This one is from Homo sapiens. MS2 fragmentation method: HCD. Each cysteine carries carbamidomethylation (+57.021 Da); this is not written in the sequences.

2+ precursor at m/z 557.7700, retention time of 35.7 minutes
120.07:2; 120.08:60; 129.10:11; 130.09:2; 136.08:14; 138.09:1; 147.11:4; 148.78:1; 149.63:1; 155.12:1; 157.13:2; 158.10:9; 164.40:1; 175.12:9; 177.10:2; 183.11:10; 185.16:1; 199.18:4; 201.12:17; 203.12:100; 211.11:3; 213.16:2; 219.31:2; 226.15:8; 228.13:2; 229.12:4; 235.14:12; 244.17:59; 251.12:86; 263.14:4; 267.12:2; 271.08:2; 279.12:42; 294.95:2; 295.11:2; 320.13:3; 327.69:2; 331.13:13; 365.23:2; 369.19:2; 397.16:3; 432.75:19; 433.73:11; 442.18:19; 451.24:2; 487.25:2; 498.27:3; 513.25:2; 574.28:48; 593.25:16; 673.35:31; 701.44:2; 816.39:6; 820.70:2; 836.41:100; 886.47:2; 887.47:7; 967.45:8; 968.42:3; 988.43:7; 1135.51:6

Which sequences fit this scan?
FMYVSQDPK
Probability: 0.90

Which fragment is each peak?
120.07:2 ?; 120.08:60 imm F; 129.10:11 y1-H2O; 130.09:2 y1-NH3; 136.08:14 imm Y; 138.09:1 ?; 147.11:4 y1; 148.78:1 ?; 149.63:1 ?; 155.12:1 ?; 157.13:2 ?; 158.10:9 ?; 164.40:1 ?; 175.12:9 ?; 177.10:2 ?; 183.11:10 ?; 185.16:1 ?; 199.18:4 ?; 201.12:17 ?; 203.12:100 ?; 211.11:3 ?; 213.16:2 ?; 219.31:2 ?; 226.15:8 y2-H2O; 228.13:2 ?; 229.12:4 ?; 235.14:12 int YV-CO; 244.17:59 y2; 251.12:86 a2; 263.14:4 int YV; 267.12:2 int MY-CO; 271.08:2 ?; 279.12:42 b2; 294.95:2 ?; 295.11:2 int MY; 320.13:3 ?; 327.69:2 ?; 331.13:13 int SQD; 365.23:2 ?; 369.19:2 ?; 397.16:3 ?; 432.75:19 ?; 433.73:11 ?; 442.18:19 b3; 451.24:2 ?; 487.25:2 y4; 498.27:3 ?; 513.25:2 ?; 574.28:48 y5; 593.25:16 ?; 673.35:31 y6; 701.44:2 ?; 816.39:6 ?; 820.70:2 ?; 836.41:100 y7; 886.47:2 ?; 887.47:7 ?; 967.45:8 y8; 968.42:3 b8; 988.43:7 ?; 1135.51:6 ?

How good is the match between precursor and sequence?
From the calculated m/z, 557.7655, an error of +8.0 ppm follows.

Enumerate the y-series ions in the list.
y1, y2, y4, y5, y6, y7 and y8.

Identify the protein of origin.
Trifunctional enzyme subunit beta, mitochondrial (HADHB, P55084), residues 340 to 348.